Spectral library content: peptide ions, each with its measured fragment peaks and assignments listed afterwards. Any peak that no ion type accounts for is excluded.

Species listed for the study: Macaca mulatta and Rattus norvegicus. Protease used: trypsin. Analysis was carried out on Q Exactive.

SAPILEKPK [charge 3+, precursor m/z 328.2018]
[70.066, 999] "P immonium"
[74.060, 71] "y1^2"
[84.045, 81] "E-H2O immonium"
[84.081, 215] "K-NH3 immonium"
[86.097, 394] "L/I immonium"
[102.055, 44] "E immonium"
[129.102, 349] "y1-H2O"
[130.086, 70] "y1-NH3"
[131.081, 472] "a2"
[147.112, 111] "y1"
[159.076, 105] "b2"
[183.148, 323] "internal-PI-CO"
[211.143, 102] "internal-PI"
[226.154, 67] "y2-H2O"
[240.132, 58] "internal-EK-H2O"
[244.164, 135] "y2"
[258.143, 36] "internal-EK"
[372.258, 41] "y3"
[501.300, 36] "y4"
[614.384, 190] "y5"
[727.466, 96] "y6"
Estimated confidence: very high